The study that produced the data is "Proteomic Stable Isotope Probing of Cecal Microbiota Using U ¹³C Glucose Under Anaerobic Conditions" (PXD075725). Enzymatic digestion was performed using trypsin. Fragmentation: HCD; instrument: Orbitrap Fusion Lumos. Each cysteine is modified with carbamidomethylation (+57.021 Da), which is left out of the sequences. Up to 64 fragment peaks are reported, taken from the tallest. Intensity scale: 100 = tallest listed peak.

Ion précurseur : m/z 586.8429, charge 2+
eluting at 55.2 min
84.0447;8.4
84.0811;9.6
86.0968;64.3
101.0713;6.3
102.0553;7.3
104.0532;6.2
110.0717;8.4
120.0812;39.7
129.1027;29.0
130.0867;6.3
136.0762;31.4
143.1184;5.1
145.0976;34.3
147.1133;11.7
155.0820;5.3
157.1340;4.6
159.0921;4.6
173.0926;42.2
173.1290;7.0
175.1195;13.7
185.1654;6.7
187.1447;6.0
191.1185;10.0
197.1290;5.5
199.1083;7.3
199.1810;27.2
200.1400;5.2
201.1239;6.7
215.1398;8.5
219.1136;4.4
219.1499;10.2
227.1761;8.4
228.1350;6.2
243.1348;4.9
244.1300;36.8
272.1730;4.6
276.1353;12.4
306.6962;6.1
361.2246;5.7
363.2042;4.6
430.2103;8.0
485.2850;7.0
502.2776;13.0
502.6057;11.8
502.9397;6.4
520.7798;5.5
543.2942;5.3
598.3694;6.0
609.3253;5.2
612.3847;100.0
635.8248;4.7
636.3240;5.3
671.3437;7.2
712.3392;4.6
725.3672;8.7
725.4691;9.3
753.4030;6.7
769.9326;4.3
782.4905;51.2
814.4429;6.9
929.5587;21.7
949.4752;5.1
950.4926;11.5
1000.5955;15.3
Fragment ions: y1 +R at 175.12, y5 at 612.38, y5 2+ at 306.70, y6 +L at 725.47, y7 +G at 782.49, y8 +F at 929.56, y9 +A at 1000.60, b2 +TA at 173.09, b3 +A at 244.13, b2-H2O at 155.08, b5-H2O at 430.21, b6-H2O at 543.29, a2 at 145.10, int AF-CO at 191.12, int PV at 197.13, int AF at 219.11, int AFG at 276.14, imm(Q-NH3) at 84.04, imm(L/I) at 86.10, imm(Q) at 101.07, imm(F) at 120.08
Shortlist:
1. TAAFGLPVLQR (0.99)
Monoisotopic mass: 1171.6713 Da
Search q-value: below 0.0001
Order taken from the database: T1-A2, P7-Q10